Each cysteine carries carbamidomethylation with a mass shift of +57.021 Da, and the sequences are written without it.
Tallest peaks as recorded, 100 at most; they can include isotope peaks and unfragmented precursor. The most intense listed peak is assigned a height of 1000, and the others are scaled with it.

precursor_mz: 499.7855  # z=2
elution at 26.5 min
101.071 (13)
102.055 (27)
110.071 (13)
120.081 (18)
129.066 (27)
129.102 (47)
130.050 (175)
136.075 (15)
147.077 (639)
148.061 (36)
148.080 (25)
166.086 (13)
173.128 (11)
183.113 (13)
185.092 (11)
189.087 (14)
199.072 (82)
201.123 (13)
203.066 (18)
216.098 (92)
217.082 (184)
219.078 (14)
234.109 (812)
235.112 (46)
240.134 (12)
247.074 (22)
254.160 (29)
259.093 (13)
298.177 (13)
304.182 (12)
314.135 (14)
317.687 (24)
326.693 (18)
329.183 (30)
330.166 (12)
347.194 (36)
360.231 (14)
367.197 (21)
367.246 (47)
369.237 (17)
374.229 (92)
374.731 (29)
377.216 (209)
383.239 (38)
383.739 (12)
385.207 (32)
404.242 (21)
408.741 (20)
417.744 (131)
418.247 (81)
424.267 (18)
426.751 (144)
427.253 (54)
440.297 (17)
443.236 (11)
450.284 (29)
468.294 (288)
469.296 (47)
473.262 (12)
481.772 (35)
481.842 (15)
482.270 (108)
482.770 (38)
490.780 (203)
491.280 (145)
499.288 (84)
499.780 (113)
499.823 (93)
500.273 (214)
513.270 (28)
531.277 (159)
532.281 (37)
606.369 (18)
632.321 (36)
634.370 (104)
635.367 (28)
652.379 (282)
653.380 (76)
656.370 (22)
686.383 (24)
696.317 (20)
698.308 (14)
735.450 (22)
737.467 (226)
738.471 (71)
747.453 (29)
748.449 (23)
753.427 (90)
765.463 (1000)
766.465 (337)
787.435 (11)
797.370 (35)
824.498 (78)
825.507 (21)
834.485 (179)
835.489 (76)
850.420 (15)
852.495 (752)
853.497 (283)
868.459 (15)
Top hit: RPLTPSLSQ
ID confidence: near certain
Calculated monoisotopic mass: 997.5556 Da
Mass error: +0.8 ppm
Explained intensity: 81%
Order not fixed by the main ion series: R1-P2, P5-S6
Assigned peaks:
765.463: b7
234.109: y2
852.495: b8
147.077: y1
766.465: b7 13C
468.294: b4
853.497: b8 13C
652.379: b6
737.467: a7
490.780: precursor-18(2+)
217.082: y2-17
834.485: b8-18
130.050: y1-17
531.277: y5
491.280: precursor-18(2+) 13C
426.751: b8(2+)
417.744: b8-18(2+)
634.370: b6-18
374.229: b7-18(2+)
216.098: y2-18
418.247: b8-18(2+) 13C
824.498: a8
653.380: b6 13C
835.489: b8-18 13C
738.471: a7 13C
427.253: b8(2+) 13C
469.296: b4 13C
367.246: b3
235.112: y2 13C
383.239: b7(2+)
532.281: y5 13C
632.321: y6
347.194: y3
385.207: PSLS internal
329.183: y3-18
374.731: b7-18(2+) 13C
747.453: b7-18
450.284: b4-18
254.160: b2
513.270: y5-18
635.367: b6-18 13C
129.066: y1-18
148.080: y1 13C
317.687: b6-18(2+)
825.507: a8 13C
326.693: b6(2+)
440.297: a4
298.177: PSL internal
201.123: SL internal
183.113: SL-18 internal
101.071: Imm-Q
330.166: y3-17
383.739: b7(2+) 13C
173.128: SL-28 internal
185.092: PS internal

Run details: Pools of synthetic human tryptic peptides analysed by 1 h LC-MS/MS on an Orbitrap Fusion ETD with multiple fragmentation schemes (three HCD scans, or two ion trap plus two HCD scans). Sample conditions: run type: standard. Fragmentation: HCD. No biological sample was used; the peptides were synthesised.